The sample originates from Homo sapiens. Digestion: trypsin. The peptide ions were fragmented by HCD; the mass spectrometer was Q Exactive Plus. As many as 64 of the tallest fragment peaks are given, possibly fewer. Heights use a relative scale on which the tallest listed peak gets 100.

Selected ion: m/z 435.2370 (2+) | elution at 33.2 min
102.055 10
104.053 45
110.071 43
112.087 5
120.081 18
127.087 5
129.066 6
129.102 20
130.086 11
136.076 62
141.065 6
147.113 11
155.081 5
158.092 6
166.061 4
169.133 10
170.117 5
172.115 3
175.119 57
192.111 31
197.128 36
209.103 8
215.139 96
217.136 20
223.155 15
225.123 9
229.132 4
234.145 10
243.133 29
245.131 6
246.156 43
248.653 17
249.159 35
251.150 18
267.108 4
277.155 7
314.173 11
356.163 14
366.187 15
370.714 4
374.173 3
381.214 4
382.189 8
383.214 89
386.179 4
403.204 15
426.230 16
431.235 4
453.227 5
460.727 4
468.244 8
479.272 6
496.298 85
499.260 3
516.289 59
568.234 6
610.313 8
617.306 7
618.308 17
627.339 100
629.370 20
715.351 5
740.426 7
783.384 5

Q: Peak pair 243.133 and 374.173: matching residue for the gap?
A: Gap of 131.040 observed, consistent with residue mass 131.040 for methionine (M).

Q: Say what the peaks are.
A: y1 at 175.119, y2 at 246.156, y3 at 383.214, y4 at 496.298, y4++ at 248.653, y5 at 627.339, y5++ at 314.173, y6 at 740.426, y6++ at 370.714, b2 at 243.133, b3 at 374.173, y1-NH3 at 158.092, y2-NH3 at 229.132, y3-NH3 at 366.187, y4-NH3 at 479.272, y5-NH3 at 610.313, b2-H2O at 225.123, b3-H2O at 356.163, a1 at 102.055, a2 at 215.139, parent-H2O++ at 426.230, int HA at 209.103, int LM-CO at 217.136, int LH-CO at 223.155, int LM at 245.131, int LH at 251.150, int MLH at 382.189, int MLHA at 453.227, Imm-M at 104.053, Imm-H at 110.071, Imm-R-NH3 at 112.087

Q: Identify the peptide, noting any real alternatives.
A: ELMLHAR
Confidence: 99%

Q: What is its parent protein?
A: All-trans retinoic acid-induced differentiation factor (ATRAID, Q6UW56), residues 57 to 63.

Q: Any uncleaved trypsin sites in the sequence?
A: None present.

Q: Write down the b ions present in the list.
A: b2 and b3.

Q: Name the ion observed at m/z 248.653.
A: The peak at m/z 248.653 is y4++: the last 4 residues (LHAR), charge 2+.